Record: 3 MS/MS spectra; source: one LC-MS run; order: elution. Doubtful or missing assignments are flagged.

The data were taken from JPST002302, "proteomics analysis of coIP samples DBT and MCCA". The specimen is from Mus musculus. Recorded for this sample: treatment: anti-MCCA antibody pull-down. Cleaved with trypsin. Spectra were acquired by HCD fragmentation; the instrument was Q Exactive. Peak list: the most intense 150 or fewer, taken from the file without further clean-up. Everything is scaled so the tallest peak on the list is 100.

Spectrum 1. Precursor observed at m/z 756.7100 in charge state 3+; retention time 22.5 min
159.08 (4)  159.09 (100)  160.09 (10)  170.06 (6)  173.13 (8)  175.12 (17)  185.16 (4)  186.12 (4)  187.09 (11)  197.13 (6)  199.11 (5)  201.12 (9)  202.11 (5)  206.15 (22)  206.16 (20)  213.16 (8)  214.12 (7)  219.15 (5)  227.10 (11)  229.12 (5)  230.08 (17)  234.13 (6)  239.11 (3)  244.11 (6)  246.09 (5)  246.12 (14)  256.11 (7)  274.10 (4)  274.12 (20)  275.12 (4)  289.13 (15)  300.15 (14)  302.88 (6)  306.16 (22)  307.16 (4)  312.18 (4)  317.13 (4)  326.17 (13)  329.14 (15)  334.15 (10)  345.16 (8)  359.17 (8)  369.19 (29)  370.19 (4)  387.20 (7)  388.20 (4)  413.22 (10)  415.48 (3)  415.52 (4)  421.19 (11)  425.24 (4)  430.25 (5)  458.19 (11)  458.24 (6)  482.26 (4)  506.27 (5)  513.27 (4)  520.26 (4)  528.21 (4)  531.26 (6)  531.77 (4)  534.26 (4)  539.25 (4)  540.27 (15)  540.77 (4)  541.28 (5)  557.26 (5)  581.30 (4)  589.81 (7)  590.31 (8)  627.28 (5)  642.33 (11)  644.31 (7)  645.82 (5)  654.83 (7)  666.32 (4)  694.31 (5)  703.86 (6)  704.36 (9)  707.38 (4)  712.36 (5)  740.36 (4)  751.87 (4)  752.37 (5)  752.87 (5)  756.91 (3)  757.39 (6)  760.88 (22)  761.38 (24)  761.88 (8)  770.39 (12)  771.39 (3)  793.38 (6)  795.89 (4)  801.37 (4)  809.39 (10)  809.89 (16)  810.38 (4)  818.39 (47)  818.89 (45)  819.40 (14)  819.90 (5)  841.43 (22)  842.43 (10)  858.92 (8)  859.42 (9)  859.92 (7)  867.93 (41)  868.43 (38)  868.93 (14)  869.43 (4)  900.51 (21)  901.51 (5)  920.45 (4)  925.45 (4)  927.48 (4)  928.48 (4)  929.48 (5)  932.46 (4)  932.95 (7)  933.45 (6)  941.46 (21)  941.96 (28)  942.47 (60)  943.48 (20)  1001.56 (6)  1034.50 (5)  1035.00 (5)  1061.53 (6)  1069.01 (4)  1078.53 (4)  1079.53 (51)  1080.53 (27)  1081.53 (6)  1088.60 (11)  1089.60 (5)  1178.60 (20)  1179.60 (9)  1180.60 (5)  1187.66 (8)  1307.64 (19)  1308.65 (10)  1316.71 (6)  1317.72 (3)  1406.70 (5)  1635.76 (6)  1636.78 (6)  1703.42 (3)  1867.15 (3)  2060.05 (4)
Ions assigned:
175.12 → y1
312.18 → y2
413.22 → y3
642.33 → y5
770.39 → y6
841.43 → y7
942.47 → y8
1079.53 → y9
540.27 → y9++
1178.60 → y10
589.81 → y10++
1307.64 → y11
1406.70 → y12
703.86 → y12++
760.88 → y13++
1635.76 → y14
818.39 → y14++
867.93 → y15++
941.46 → y16++
1034.50 → y17++
201.12 → b2
387.20 → b3
534.26 → b4
752.37 → y6-H2O
925.45 → y8-NH3
1061.53 → y9-H2O
531.26 → y9-H2O++
751.87 → y13-H2O++
809.39 → y14-H2O++
809.89 → y14-NH3++
858.92 → y15-H2O++
932.46 → y16-H2O++
932.95 → y16-NH3++
1069.01 → y18-H2O++
369.19 → b3-H2O
654.83 → b11-H2O++
173.13 → a2
506.27 → a4
186.12 → int. NV-CO
214.12 → int. NV
229.12 → int. VE
230.08 → int. N(+0.98)N
239.11 → int. HT
246.12 → int. SW-CO
256.11 → int. SW-H2O
274.12 → int. SW
306.16 → int. WF-CO
329.14 → int. VN(+0.98)N
334.15 → int. WF
421.19 → int. SWF
458.19 → int. N(+0.98)NVE
520.26 → int. SWFV
159.09 → imm. W
160.09 → imm. W iso1
275.12 → int. SW iso1
307.16 → int. WF-CO iso1
370.19 → b3-H2O iso1
531.77 → y9-H2O++ iso1
540.77 → y9++ iso1
590.31 → y10++ iso1
704.36 → y12++ iso1
761.38 → y13++ iso1
761.88 → y13++ iso2
771.39 → y6 iso1
810.38 → y14-NH3++ iso1
818.89 → y14++ iso1
819.40 → y14++ iso2
819.90 → y14++ iso3
842.43 → y7 iso1
859.42 → y15-H2O++ iso1
859.92 → y15-H2O++ iso2
868.43 → y15++ iso1
868.93 → y15++ iso2
869.43 → y15++ iso3
933.45 → y16-NH3++ iso1
941.96 → y16++ iso1
943.48 → y8 iso1
1035.00 → y17++ iso1
1080.53 → y9 iso1
1081.53 → y9 iso2
1179.60 → y10 iso1
1308.65 → y11 iso1
Peptide matches:
1. ISWFVN(+0.98)NVEVHTAQTQTHR (more likely than not)
2. ISWFVNN(+0.98)VEVHTAQTQTHR (less likely)
The doubt is over which residue is modified.

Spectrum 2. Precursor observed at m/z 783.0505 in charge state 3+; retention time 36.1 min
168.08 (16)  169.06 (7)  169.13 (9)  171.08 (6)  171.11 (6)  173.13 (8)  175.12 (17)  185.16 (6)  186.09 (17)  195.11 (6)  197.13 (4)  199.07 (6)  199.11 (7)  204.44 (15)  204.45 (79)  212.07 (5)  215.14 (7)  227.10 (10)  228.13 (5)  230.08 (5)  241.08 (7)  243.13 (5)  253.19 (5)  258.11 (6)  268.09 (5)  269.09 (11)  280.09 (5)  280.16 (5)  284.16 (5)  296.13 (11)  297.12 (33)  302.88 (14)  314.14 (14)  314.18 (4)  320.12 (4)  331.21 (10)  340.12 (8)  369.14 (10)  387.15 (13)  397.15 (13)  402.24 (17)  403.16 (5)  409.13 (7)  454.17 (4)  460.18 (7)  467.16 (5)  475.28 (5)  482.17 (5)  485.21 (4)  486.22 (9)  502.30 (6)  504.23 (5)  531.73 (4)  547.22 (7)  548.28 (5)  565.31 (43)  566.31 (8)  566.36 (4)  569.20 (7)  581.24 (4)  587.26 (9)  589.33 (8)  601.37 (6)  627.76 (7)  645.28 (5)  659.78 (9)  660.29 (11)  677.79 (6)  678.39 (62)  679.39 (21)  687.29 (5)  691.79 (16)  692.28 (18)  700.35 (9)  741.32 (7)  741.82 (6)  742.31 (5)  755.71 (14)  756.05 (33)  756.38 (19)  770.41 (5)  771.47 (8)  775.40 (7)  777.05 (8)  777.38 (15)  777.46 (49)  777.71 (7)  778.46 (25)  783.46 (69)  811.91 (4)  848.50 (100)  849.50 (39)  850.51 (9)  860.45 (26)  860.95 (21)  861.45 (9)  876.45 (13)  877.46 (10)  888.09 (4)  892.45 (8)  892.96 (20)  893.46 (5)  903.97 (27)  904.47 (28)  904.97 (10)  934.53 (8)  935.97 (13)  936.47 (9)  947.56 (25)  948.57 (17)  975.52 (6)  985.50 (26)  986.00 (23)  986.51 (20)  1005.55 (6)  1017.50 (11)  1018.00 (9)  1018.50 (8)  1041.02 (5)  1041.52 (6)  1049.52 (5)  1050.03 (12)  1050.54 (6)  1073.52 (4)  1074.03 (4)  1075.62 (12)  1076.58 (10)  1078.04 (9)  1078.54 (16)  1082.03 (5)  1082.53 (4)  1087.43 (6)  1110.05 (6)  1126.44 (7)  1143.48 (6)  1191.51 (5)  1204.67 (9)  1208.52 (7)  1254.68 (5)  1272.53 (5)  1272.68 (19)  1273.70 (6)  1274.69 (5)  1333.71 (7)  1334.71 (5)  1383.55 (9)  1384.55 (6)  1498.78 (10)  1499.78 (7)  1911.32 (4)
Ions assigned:
175.12 → y1
331.21 → y3
402.24 → y4
565.31 → y5
678.39 → y6
777.46 → y7
848.50 → y8
947.56 → y9
1075.62 → y10
1204.67 → y11
770.41 → y14++
892.45 → y16++
935.97 → y17++
1017.50 → y18++
1110.05 → y20++
186.09 → b2
314.14 → b3
1143.48 → b10
314.18 → y3-NH3
548.28 → y5-NH3
860.45 → y16-CH4SO++
903.97 → y17-CH4SO++
985.50 → y18-CH4SO++
1078.04 → y20-CH4SO++
168.08 → b2-H2O
169.06 → b2-NH3
296.13 → b3-H2O
297.12 → b3-NH3
460.18 → b4-NH3
547.22 → b5-NH3
1126.44 → b10-NH3
1208.52 → b11-CH4SO
1383.55 → b12-NH3
777.05 → p-H2O+++
777.38 → p-NH3+++
171.11 → int. VA
228.13 → int. QV
258.11 → int. EQ
409.13 → int. E(+21.98)EQ
566.31 → y5 iso1
679.39 → y6 iso1
777.71 → p-NH3+++ iso1
778.46 → y7 iso1
849.50 → y8 iso1
850.51 → y8 iso2
860.95 → y16-CH4SO++ iso1
861.45 → y16-CH4SO++ iso2
904.47 → y17-CH4SO++ iso1
904.97 → y17-CH4SO++ iso2
936.47 → y17++ iso1
948.57 → y9 iso1
986.00 → y18-CH4SO++ iso1
986.51 → y18-CH4SO++ iso2
1018.00 → y18++ iso1
1018.50 → y18++ iso2
1078.54 → y20-CH4SO++ iso1
1384.55 → b12-NH3 iso1
Peptide matches:
1. QGQYSPM(+15.99)AIEEQVAVIYAGVR with a sodium ion in place of a proton (+21.982 Da); the site is not settled (more likely than not)
2. QGQYSP(+15.99)MAIEEQVAVIYAGVR, carrying a sodium ion in place of a proton (+21.982 Da) at an undetermined site (less likely)
The doubt is over which residue is modified.

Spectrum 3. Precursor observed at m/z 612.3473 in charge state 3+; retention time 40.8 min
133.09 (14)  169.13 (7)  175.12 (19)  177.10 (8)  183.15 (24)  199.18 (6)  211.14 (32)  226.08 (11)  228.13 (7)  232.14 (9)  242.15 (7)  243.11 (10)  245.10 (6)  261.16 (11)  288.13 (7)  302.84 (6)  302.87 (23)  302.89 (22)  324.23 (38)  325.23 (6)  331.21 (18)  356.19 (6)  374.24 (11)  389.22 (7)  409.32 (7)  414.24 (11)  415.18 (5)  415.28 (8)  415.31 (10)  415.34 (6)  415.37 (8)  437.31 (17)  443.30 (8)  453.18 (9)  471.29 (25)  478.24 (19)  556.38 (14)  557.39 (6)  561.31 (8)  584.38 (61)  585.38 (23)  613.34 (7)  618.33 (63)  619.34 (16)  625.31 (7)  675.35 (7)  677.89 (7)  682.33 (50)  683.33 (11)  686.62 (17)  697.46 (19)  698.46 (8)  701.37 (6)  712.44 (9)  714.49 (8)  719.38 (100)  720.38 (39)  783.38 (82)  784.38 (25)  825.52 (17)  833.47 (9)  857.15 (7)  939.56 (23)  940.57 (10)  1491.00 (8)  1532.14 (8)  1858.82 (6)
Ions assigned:
175.12 → y1
232.14 → y2
331.21 → y3
478.24 → y4
625.31 → y5
682.33 → y6
783.38 → y7
211.14 → b2
324.23 → b3
437.31 → b4
584.38 → b5
697.46 → b6
825.52 → b7
939.56 → b8
414.24 → y4-CH4SO
561.31 → y5-CH4SO
618.33 → y6-CH4SO
719.38 → y7-CH4SO
183.15 → a2
409.32 → a4
556.38 → a5
228.13 → int. NI
242.15 → int. LQ
243.11 → int. QN
261.16 → int. LF
356.19 → int. LQN
374.24 → int. LLF
389.22 → int. FLQ
453.18 → int. TGFM(+15.99)
471.29 → int. PLLF
712.44 → int. PLLFLQ
325.23 → b3 iso1
557.39 → a5 iso1
585.38 → b5 iso1
619.34 → y6-CH4SO iso1
683.33 → y6 iso1
698.46 → b6 iso1
720.38 → y7-CH4SO iso1
784.38 → y7 iso1
940.57 → b8 iso1
Peptide matches:
1. IPLLFLQNITGFM(+15.99)VGR (almost certain)
Error: +1.4 ppm | Bond coverage: 14 of 15 | Peptide ends: one end was not made by the enzyme